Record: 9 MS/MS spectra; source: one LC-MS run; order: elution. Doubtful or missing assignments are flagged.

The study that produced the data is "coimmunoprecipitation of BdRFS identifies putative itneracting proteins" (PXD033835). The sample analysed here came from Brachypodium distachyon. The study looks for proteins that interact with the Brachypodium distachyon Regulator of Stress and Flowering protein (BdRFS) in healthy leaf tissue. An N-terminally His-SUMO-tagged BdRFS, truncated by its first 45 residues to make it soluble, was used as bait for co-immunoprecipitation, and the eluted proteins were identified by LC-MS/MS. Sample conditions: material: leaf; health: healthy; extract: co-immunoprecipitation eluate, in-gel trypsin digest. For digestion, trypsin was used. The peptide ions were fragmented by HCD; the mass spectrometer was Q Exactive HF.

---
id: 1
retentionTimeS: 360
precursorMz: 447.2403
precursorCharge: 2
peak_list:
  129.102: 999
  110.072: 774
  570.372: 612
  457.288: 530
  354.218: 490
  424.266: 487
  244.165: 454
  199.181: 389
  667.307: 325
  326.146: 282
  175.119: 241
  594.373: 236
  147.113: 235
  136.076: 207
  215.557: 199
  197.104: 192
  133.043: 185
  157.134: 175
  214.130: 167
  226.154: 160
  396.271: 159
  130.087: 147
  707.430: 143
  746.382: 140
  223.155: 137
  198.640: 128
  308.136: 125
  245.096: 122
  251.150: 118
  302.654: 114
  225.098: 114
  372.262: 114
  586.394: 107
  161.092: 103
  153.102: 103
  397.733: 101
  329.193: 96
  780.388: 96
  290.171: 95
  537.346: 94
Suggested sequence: ILSSMSQK (very likely)
Error: -3.1 ppm
Order not shown by the fragments: S3-Q7
Peak annotations: y(1)-H2O (129.102), y(1)-NH3 (130.087), y(1) (147.113), a(2) (199.181), y(6) (667.307), y(7) (780.388)

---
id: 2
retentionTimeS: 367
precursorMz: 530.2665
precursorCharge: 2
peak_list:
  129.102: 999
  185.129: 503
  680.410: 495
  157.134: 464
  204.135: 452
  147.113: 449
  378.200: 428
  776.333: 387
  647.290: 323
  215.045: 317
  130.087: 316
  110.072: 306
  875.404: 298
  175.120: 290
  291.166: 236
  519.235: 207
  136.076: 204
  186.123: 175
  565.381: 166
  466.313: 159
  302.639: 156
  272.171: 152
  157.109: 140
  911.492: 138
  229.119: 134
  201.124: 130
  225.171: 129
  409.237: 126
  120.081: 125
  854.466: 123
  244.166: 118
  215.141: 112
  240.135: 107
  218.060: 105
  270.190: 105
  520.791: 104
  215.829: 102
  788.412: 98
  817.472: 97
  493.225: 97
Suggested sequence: ALVEQSC[Carbamidomethyl]PR (near certain)
Error: +0.5 ppm
Order not shown by the fragments: A1-L2, S6-C7
Peak annotations: y(1)-H2O (157.109), a(2) (157.134), y(1) (175.120), b(2) (185.129), y(2) (272.171), y(4) (519.235), y(5) (647.290), y(6) (776.333), y(7) (875.404)

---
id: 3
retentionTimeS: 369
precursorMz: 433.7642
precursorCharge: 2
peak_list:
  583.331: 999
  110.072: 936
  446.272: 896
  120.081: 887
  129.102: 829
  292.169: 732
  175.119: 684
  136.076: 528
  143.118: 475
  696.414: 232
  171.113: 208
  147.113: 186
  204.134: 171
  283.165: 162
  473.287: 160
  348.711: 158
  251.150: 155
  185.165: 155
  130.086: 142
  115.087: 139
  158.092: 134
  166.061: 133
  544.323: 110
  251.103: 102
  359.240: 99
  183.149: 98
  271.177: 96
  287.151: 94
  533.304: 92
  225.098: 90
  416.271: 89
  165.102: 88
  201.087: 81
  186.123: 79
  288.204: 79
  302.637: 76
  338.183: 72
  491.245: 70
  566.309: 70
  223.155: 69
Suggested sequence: GLIHSALR (near certain)
Error: +0.5 ppm
Order not shown by the fragments: G1-L2
Peak annotations: Imm-H (110.072), a(2) (143.118), y(1)-NH3 (158.092), b(2) (171.113), y(1) (175.119), int. IH-CO (223.155), int. HS (225.098), int. IH (251.150), y(2)-NH3 (271.177), y(5)-H2O²⁺ (283.165), y(2) (288.204), y(5)²⁺ (292.169), int. IHS (338.183), y(6)²⁺ (348.711), y(3) (359.240), y(4) (446.272), y(5)-NH3 (566.309), y(5) (583.331), y(6) (696.414)

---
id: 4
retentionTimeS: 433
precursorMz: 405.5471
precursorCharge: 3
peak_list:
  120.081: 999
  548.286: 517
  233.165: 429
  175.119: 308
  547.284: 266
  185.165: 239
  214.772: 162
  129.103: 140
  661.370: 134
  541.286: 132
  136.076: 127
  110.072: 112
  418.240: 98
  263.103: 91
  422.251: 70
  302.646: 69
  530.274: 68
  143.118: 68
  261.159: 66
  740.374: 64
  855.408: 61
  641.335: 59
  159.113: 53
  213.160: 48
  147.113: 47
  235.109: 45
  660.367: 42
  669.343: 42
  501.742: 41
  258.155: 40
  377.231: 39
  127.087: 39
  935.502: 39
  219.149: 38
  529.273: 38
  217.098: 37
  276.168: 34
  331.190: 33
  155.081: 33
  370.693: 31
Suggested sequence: LVFDAQHQTR (near certain)
Error: -0.7 ppm
Order not shown by the fragments: L1-V2, H7-Q8
Peak annotations: Imm-H (110.072), Imm-F (120.081), y(1) (175.119), a(2) (185.165), b(2) (213.160), int. FD-CO (235.109), y(2)-H2O (258.155), int. FD (263.103), y(2) (276.168), y(6)²⁺ (370.693), y(8)²⁺ (501.742), y(4) (541.286), y(5) (669.343), y(6) (740.374), y(7) (855.408)

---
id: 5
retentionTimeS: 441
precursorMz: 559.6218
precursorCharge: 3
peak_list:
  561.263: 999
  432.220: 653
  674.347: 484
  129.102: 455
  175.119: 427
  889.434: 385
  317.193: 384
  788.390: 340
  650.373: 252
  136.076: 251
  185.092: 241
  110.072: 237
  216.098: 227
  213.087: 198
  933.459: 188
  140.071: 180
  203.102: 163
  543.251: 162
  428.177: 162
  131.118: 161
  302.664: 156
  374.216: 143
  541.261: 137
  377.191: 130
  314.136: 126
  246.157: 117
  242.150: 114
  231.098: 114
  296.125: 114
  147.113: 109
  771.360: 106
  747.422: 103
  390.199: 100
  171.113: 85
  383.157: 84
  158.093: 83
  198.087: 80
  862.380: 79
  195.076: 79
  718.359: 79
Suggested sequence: LQSAVTSKEDDAIGSR (toss-up)
Peak annotations: y(1)-NH3 (158.093), y(1) (175.119), b(2) (242.150), y(14)²⁺ (718.359), y(8) (862.380)

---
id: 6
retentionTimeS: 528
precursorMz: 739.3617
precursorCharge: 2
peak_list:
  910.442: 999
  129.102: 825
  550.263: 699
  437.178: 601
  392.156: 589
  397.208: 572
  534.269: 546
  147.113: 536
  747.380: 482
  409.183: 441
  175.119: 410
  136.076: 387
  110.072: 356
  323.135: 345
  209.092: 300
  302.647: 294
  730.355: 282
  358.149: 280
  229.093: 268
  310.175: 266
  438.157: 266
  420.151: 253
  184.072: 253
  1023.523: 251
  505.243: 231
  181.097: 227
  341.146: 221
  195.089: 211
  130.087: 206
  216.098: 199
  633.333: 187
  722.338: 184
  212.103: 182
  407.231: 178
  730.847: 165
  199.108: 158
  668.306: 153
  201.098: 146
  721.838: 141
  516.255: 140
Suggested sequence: EPNNLYNVHSYK (near certain)
Error: +6.2 ppm
Order not shown by the fragments: E1-N3
Peak annotations: Imm-H (110.072), y(1)-H2O (129.102), y(1)-NH3 (130.087), Imm-Y (136.076), y(1) (147.113), a(2) (199.108), int. NN-CO (201.098), b(2)-H2O (209.092), int. PN (212.103), int. NN (229.093), y(2) (310.175), b(3)-H2O (323.135), b(3) (341.146), y(3) (397.208), b(4)-H2O (437.178), int. NNLY (505.243), y(4)-H2O (516.255), y(4) (534.269), b(5)-H2O (550.263), y(5) (633.333), precursor-H2O²⁺ (730.355), precursor-NH3²⁺ (730.847), y(6) (747.380), y(7) (910.442), y(8) (1023.523)

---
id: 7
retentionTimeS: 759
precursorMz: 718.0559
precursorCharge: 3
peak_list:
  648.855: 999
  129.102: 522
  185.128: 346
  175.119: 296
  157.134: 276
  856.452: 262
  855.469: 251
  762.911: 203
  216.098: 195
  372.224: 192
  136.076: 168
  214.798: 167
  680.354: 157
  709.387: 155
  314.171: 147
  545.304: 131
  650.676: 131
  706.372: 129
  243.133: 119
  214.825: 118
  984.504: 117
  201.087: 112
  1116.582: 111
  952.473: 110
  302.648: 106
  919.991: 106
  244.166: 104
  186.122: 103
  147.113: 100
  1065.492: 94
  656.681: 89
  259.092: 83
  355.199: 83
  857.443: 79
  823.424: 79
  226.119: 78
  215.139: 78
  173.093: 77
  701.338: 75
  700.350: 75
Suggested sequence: LAEEGKLDPVVGRQDQIER (very likely)
Error: +8.1 ppm
Order not shown by the fragments: G5-K6, P9-D15, Q16-E18
Peak annotations: a(2) (157.134), int. AE-CO (173.093), y(1) (175.119), b(2) (185.128), int. GK (186.122), int. AE (201.087), int. IE-CO (215.139), int. IE (243.133), int. EE (259.092), b(3) (314.171), y(4) (545.304), y(11)²⁺ (648.855), y(17)³⁺ (656.681), y(18)³⁺ (680.354), y(12)²⁺ (706.372), y(13)²⁺ (762.911), y(15)²⁺ (855.469), y(16)²⁺ (919.991), y(17)²⁺ (984.504)

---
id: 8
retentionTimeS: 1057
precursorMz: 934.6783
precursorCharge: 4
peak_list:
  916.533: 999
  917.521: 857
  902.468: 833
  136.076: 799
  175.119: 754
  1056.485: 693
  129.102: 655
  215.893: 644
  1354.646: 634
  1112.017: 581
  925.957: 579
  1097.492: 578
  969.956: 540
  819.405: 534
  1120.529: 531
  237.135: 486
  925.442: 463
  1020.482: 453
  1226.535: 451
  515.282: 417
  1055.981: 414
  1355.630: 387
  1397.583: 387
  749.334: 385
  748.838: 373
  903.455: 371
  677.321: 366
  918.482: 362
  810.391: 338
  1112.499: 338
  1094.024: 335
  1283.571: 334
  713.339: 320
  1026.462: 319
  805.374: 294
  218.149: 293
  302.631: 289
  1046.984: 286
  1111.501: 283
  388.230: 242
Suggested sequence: YRELDQEYEGNVEATGEDYSVEPSDERRPFR (very likely)
Error: +3.2 ppm
Order not shown by the fragments: Y1-D5, E7-Y8, G16-D18, Y19-F30
Peak annotations: Imm-Y (136.076), y(1) (175.119), b(5) (677.321), b(12)²⁺ (748.838), b(12)²⁺ M+1 (749.334), b(6) (805.374), y(13)-H2O²⁺ (810.391), y(13)²⁺ (819.405), y(16)²⁺ (969.956), y(17)²⁺ (1020.482), y(18)-H2O²⁺ (1046.984), y(18)²⁺ (1055.981), y(18)²⁺ M+1 (1056.485), b(8) (1097.492), y(19)-H2O²⁺ (1111.501), y(19)-NH3²⁺ (1112.017), y(19)²⁺ (1120.529), b(9) (1226.535), b(10) (1283.571), b(11) (1397.583)

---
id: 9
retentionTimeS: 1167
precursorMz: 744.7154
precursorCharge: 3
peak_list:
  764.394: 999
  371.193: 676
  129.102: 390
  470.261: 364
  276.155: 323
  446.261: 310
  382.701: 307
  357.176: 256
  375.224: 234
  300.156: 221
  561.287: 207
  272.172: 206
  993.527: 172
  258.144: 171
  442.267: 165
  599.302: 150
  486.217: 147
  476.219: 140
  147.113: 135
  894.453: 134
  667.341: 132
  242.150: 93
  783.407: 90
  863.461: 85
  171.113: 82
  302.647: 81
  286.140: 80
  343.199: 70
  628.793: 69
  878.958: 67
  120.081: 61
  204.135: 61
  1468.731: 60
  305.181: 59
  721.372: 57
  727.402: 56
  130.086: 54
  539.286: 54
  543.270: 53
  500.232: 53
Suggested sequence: KSEMPPLKDDDLVPGASFTGK (near certain)
Error: +4.5 ppm
Order not shown by the fragments: K1-M4, P5-L7, K8-D11, G15-A16, S17-F18
Peak annotations: Imm-F (120.081), y(1)-H2O (129.102), y(1)-NH3 (130.086), y(1) (147.113), y(2) (204.135), y(3) (305.181), y(8)²⁺ (382.701), b(4) (476.219), y(5) (539.286), b(11)²⁺ (628.793), y(7) (667.341), y(8) (764.394), b(7) (783.407), y(9) (863.461), y(17)²⁺ (878.958), b(13) (1468.731)